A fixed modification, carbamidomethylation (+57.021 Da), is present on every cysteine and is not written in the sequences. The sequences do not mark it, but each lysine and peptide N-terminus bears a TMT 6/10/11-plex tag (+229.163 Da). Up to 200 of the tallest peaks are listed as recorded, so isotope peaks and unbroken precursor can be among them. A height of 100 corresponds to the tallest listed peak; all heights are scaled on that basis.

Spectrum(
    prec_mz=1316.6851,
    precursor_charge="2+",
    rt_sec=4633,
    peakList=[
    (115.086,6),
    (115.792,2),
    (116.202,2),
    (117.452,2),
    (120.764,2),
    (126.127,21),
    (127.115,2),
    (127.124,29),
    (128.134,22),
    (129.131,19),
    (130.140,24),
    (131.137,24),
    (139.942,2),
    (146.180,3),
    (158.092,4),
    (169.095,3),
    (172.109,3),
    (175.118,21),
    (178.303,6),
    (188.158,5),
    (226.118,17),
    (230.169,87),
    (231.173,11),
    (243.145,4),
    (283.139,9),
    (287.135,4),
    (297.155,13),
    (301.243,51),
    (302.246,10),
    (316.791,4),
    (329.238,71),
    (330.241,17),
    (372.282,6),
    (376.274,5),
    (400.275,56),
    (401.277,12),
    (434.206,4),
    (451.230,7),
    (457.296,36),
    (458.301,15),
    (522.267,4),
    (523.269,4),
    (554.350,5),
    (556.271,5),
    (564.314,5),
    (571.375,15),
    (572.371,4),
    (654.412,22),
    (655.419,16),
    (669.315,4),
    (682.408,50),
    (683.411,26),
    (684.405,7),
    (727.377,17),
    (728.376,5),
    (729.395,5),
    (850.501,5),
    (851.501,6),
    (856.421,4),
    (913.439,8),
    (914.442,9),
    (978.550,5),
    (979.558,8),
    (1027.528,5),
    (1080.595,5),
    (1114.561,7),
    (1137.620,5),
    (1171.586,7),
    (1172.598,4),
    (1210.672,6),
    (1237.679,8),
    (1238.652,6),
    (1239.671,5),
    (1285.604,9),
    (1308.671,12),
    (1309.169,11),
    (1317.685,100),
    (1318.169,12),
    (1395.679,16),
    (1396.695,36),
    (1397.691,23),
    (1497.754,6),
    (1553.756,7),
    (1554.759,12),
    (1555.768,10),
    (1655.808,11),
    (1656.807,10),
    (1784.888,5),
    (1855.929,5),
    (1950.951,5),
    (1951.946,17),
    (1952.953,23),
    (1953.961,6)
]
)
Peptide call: VAGPQPAQTGTPQGSLGEYLFER
Confidence in the match: 99%
PTMs: only the fixed ones | Chemical formula: C114[13C]4H183N30[15N]O37 | Error: +2.3 ppm | Explained intensity: 66% | Backbone bonds with an ion: 15 of 22 | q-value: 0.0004 | Taxon: Mus musculus | Neutral mass: 2631.356 Da | Order not shown by the fragments: P6-A7, G10-T11, P12-L16, F21-E22
Matched peaks: 126.127 = reporter ion | 127.124 = reporter ion | 128.134 = reporter ion | 129.131 = reporter ion | 130.140 = reporter ion | 131.137 = reporter ion | 158.092 = y1-17 | 169.095 = int(PA) | 175.118 = y1 | 226.118 = int(PQ) | 230.169 = tag ion | 231.173 = tag ion+i | 283.139 = int(GPQ) | 287.135 = y2-17 | 297.155 = int(QPA) | 301.243 = a1 | 302.246 = a1+i | 329.238 = b1 | 330.241 = b1+i | 372.282 = a2 | 400.275 = b2 | 401.277 = b2+i | 434.206 = y3-17 | 451.230 = y3 | 457.296 = b3 | 458.301 = b3+i | 522.267 = int(PQPAQ) | 554.350 = b4 | 556.271 = int(PAQTGT) | 564.314 = y4 | 654.412 = a5 | 655.419 = a5+i | 682.408 = b5 | 683.411 = b5+i | 727.377 = y5 | 728.376 = y5+i | 850.501 = b7 | 856.421 = y6 | 913.439 = y7 | 914.442 = y7+i | 978.550 = b8 | 1237.679 = b11 | 1395.679 = y12 | 1553.756 = y14 | 1554.759 = y14+i | 1555.768 = y14+2i | 1950.951 = y18

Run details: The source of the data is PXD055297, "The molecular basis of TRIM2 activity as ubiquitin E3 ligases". The study's record names Homo sapiens and Mus musculus. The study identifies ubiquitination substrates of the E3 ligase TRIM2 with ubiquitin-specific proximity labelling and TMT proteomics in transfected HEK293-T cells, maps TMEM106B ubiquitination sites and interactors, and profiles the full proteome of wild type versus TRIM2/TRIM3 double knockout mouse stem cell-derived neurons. The enzyme used for digestion was trypsin. Which fragmentation method? HCD.